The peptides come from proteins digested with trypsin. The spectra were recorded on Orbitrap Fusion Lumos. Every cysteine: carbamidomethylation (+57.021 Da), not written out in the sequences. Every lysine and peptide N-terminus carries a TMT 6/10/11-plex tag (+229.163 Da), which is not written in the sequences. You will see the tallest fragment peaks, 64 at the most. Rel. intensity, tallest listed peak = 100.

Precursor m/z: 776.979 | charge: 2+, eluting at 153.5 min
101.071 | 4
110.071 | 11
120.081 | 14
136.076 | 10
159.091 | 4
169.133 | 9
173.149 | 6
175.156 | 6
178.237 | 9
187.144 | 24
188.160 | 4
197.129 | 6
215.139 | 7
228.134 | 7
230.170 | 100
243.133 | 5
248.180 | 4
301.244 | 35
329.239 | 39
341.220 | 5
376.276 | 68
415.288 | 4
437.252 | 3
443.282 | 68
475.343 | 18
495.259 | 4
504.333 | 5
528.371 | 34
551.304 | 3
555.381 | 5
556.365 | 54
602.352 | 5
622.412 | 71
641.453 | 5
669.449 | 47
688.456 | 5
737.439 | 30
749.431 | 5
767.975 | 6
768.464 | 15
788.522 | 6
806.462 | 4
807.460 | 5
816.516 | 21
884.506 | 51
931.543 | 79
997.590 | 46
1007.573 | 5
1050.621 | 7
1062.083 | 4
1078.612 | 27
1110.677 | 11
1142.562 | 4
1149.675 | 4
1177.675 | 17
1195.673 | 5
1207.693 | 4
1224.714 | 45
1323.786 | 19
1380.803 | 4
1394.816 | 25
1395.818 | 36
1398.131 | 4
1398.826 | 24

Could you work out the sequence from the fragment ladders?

The precursor sits at m/z 776.979 with charge 2+, so the neutral mass is 1551.943 Da.

The y-ion series, read from the C-terminus, with a start of 19.018 (water plus a proton):
y1 376.276: +357.258 = K(+229.16)
y2 475.343: +99.067 = V
y3 622.412: +147.069 = F
y4 737.439: +115.027 = D
y5 884.506: +147.067 = F
y6 997.590: +113.084 = L/I
y7 1110.677: +113.087 = L/I
y8 1224.714: +114.037 = N
Last y ion to whole peptide (MH+): 328.24 = V with the terminal +229.16

b series (read from the N-terminus; start 1.007, a proton):
b1 329.239: +328.232 = V with the terminal +229.16
b2 443.282: +114.043 = N
b3 556.365: +113.083 = L/I
b4 669.449: +113.084 = L/I
b5 816.516: +147.067 = F
b6 931.543: +115.027 = D
b7 1078.612: +147.069 = F
b8 1177.675: +99.063 = V
Taking water and the last b ion from MH+ leaves 357.27 = K(+229.16)

The peptide assignment is VNILFDFVK, for which the calculated mass is 1551.943 Da. The steps do not tell L from I, so the letters chosen there are not shown by the ladders.

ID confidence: 99%
Peak labels:
Imm-F: 120.08
int(NI): 228.13
whole tag: 230.17
a1: 301.24
b1: 329.24
int(NIL): 341.22
y1: 376.28
a2: 415.29
b2: 443.28
y2: 475.34
a3: 528.37
b3: 556.37
y3: 622.41
a4: 641.45
b4: 669.45
y4: 737.44
p-18(2+): 767.98
p-17(2+): 768.46
a5: 788.52
b5: 816.52
y5: 884.51
b6: 931.54
y6: 997.59
a7: 1050.62
b7: 1078.61
y7: 1110.68
b8: 1177.68
y8-17: 1207.69
y8: 1224.71